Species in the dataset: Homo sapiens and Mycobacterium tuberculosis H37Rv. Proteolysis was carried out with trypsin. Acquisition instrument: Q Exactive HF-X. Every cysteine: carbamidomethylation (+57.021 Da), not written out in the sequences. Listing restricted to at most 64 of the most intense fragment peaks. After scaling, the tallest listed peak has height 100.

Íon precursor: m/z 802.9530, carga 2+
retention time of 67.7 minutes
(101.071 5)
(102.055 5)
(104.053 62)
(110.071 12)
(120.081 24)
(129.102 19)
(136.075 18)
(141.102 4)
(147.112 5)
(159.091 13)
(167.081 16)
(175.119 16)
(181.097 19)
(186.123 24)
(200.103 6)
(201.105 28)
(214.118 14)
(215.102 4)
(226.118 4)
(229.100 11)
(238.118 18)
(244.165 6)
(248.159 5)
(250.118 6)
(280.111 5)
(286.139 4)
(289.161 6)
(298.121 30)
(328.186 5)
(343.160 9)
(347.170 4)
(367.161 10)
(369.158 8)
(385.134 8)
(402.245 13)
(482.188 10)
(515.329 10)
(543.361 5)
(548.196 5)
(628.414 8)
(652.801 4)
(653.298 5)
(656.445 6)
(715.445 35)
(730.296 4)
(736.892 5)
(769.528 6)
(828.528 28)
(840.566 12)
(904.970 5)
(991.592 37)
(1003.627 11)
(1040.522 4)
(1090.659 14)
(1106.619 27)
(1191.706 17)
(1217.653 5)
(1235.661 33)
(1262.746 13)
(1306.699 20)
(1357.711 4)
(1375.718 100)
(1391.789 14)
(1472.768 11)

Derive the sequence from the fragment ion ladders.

Taking the precursor at m/z 802.9530 with its charge of 2+, we get a neutral mass of 1603.891 Da.

y ladder as read from the C-terminus, with water plus a proton (19.018) as the base:
y1 175.119: +156.101 = R
y? 543.361: +368.242 = residues not identified by this step
y? 656.445: +113.084 = L/I
y? 769.528: +113.083 = L/I
y? 840.566: +71.038 = A
y? 1003.627: +163.061 = Y
y? 1090.659: +87.032 = S
y? 1191.706: +101.047 = T
y? 1262.746: +71.040 = A
y? 1391.789: +129.043 = E
The gap from the last y ion to the whole peptide (MH+) is 213.11, which corresponds to tentatively G + R, or N + V, order unknown

b ions in order from the N-terminus, measured from a proton (1.007):
b2 214.118: +213.111 = tentatively G + R, or N + V, order unknown
b3 343.160: +129.042 = E

The steps fix {213.111}EATSYALL{368.242}R, where a mass stands for residues that they leave open. L stands for leucine or isoleucine, which have the same mass.

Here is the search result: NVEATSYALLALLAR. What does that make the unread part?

213.111 = NV (calculated 213.111)
368.242 = ALLA (calculated 368.242)
Peptide mass: 1603.893 Da (calculated).

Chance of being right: 99%
Peak annotations: immonium E 102.055; immonium Y 136.075; y1 175.119; a2 186.123; b2 214.118; b3 343.160; y5 543.361; y6 656.445; y7 769.528; y8 840.566; y9 1003.627; y10 1090.659; y11 1191.706; y12 1262.746; y13 1391.789